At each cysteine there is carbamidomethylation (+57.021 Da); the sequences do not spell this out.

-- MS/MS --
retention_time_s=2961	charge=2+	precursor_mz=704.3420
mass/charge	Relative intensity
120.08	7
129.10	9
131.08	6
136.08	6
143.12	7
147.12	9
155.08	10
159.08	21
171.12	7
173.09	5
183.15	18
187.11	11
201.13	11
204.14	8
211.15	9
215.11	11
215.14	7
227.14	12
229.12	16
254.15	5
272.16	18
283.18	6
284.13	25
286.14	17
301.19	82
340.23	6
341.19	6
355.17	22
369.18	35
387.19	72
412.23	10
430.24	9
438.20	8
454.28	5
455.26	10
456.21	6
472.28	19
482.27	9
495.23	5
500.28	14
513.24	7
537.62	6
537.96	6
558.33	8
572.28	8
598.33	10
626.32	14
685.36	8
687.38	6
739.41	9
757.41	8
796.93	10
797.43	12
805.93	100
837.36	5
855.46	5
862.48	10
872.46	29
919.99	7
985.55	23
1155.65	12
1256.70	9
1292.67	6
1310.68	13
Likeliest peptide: DVITAAGYGEAFGH
Conf.: low
Also possible: nothing close
Precursor neutral mass: 1406.669 Da
Fragment ions: F immonium at 120.08, Y immonium at 136.08, a2 at 187.11, b2 at 215.11, b5-H2O at 482.27, b5 at 500.28, y8 at 837.36

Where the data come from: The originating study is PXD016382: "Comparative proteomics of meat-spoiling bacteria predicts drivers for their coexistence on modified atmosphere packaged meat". Recorded for this sample: material: bacterial cells; medium: meat simulation medium; time: exponential growth phase. The protease here was trypsin. MS/MS on Q Exactive HF-X, fragmentation by HCD.